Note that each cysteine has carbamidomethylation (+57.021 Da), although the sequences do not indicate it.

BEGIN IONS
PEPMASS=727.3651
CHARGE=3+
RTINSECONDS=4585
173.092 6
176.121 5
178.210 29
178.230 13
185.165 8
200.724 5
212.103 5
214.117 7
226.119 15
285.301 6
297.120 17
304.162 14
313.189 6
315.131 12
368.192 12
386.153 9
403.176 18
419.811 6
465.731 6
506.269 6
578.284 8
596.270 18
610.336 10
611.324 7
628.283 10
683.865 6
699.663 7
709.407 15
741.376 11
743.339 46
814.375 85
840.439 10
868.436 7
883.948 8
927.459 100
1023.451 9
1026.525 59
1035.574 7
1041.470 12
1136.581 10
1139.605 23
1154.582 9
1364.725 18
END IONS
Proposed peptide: EANVK[GG]CPQIVIAFYEER, probability 99%
Modifications: a diglycine remnant of ubiquitin on K5
Calculated mass: 2179.0732 Da
Bonds covered: 10 of 16
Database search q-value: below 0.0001
Source protein: Chromobox protein homolog 5 (CBX5, P45973)
Protein positions: 155-171
Species: Homo sapiens
Neutral mass: 2179.073 Da
Order taken from the database: E1-N3, K5-C6, P7-Q8, Y14-E15, E16-R17
Ions assigned: 173.092: a(2)+; 214.117: internal NV; 226.119: internal PQ; 297.120: b(3)-H2O+; 304.162: y(2)+; 315.131: b(3)+; 386.153: internal CPQ; 403.176: internal K[GG]C; 596.270: y(4)+; 683.865: b(11)++; 743.339: y(5)+; 814.375: y(6)+; 883.948: y(13)++; 927.459: y(7)+; 1026.525: y(8)+; 1041.470: b(8)+; 1139.605: y(9)+; 1364.725: y(11)+

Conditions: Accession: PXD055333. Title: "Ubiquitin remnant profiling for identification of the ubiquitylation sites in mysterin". Derived from Homo sapiens. Conditions of this sample: strain: HEK293T; material: cells; extract: K-ε-GG ubiquitin remnant peptide enrichment. Enzyme used for proteolysis: trypsin. Measured on Orbitrap Fusion Lumos (HCD).